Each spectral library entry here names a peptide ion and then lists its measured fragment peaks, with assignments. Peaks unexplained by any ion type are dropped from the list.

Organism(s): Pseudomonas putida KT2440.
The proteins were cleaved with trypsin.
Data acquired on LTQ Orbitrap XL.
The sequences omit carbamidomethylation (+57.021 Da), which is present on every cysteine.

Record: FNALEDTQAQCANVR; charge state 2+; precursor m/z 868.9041
120.081 207 immonium F
175.118 100 y1
262.118 788 b2
333.155 999 b3
459.266 84 y4
619.299 180 y5
747.353 340 y6
818.388 435 y7
946.456 264 y8
1047.499 349 y9
1162.518 530 y10
1291.562 769 y11
1404.644 231 y12
1475.667 190 y13
Estimated probability: 99%

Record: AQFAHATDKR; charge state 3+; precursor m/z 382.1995
84.081 237 immonium K-NH3
110.071 311 immonium H
120.081 31 immonium F
175.118 185 y1
183.076 284 b2-NH3
200.103 208 b2
209.104 77 AH internal
303.214 999 y2
356.174 122 FAH internal
364.196 555 y6++
399.714 145 y7++
425.180 68 HATD internal
473.248 424 y8++
519.288 87 y4
528.763 385 y9-NH3++
590.327 369 y5
Estimated probability: 99%